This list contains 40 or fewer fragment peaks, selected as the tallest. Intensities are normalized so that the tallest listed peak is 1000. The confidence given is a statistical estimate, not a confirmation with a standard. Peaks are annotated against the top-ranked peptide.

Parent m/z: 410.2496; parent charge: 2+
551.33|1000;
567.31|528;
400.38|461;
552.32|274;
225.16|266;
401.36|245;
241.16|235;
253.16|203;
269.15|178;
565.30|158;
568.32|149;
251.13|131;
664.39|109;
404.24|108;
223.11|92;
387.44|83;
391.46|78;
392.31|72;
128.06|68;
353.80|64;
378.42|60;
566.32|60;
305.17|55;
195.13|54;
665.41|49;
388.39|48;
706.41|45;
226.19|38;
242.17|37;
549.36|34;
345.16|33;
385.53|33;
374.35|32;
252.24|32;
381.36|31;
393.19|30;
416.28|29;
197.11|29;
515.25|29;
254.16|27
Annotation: 305.17 -> y3+, 551.33 -> y5+, 664.39 -> y6+, 269.15 -> b2+, 515.25 -> b4+, 251.13 -> b2-H2O+, 128.06 -> a1+, 241.16 -> a2+, 552.32 -> y5+ 13C, 665.41 -> y6+ 13C
Candidates:
  (ac)-IIVFSAK (prob. 90%)
Chemical formula: C40H66N8O10; Monoisotopic mass: 818.4902 Da; Error: -6.8 ppm; Cleavages seen: 3 of 6; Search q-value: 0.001; Measured neutral mass: 818.485 Da

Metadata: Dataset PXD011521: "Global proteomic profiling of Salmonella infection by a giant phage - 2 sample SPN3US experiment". Protein cleavage by trypsin. What were the spectra measured on? LTQ Orbitrap Velos. Low-resolution MS/MS; allow 0.5 m/z on fragment masses.